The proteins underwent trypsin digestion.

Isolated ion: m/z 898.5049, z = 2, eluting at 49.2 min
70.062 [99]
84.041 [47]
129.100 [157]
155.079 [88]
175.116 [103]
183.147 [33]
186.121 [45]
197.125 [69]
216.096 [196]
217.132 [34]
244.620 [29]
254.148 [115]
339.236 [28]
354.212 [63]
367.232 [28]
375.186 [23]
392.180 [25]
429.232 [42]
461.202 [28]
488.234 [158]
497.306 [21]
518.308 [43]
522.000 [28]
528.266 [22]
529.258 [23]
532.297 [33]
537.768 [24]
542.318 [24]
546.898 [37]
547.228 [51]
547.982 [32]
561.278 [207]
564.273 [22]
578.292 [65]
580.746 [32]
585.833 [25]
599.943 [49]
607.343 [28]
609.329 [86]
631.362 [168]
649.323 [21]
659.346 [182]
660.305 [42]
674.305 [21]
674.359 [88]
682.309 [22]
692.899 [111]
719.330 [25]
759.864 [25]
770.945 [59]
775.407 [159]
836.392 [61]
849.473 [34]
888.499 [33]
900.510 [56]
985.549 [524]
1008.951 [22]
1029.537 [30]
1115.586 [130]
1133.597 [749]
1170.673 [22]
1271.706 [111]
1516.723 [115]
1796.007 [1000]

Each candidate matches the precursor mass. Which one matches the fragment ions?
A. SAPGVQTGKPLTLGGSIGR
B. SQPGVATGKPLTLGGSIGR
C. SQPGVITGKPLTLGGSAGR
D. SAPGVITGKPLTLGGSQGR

Option D: SAPGVITGKPLTLGGSQGR. Matched ions (b and y): 3 for A, 2 for B, 2 for C and 11 for D.

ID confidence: almost certain, 99%
Matched peaks: 175.116 y1, 254.148 internal PGV, 367.232 internal PGVI, 561.278 y6, 585.833 y12(2+), 674.359 y7, 692.899 y14(2+), 770.945 y16(2+), 775.407 y8, 888.499 y9, 985.549 y10, 1170.673 y12, 1271.706 y13, 1796.007 precursor